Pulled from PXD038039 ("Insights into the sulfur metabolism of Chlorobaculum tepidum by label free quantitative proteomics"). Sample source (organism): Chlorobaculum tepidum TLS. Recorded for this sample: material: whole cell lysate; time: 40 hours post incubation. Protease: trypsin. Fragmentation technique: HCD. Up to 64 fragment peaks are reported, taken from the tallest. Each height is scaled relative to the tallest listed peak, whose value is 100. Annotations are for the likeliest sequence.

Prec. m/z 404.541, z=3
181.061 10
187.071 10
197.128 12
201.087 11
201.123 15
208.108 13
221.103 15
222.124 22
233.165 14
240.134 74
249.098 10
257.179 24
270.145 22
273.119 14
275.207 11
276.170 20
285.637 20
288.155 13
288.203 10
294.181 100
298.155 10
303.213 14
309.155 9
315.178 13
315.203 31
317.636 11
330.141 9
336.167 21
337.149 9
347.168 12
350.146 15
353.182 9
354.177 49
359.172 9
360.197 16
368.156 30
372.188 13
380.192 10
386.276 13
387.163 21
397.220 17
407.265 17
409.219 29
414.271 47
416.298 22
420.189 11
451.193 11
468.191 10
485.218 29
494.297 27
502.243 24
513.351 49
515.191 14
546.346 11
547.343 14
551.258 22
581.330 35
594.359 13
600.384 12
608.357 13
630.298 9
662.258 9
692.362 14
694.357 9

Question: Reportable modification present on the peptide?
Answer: No modification to report.

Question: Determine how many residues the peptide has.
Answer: Its length is 10 residues.

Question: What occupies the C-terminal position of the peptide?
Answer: Lysine (K).

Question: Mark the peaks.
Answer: 294.181 y2+, 407.265 y3+, 494.297 y4+, 581.330 y5+, 372.188 b3+, 276.170 y2-H2O+, 692.362 y6-NH3+, 240.134 b2-H2O+, 354.177 b3-H2O+, 485.218 b4-H2O+, 270.145 internal SSI-H2O, 288.155 internal SSI, 502.243 internal KNMQ

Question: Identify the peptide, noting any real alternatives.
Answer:
1) EKNMQSSIFK (99%)
Likely co-fragmented peptide: TEHM(ox)FFGGDR (3+, m/z 404.84): 347.168 y3+, 368.156 b3+, 515.191 b4+, 551.258 y5+, 662.258 b5+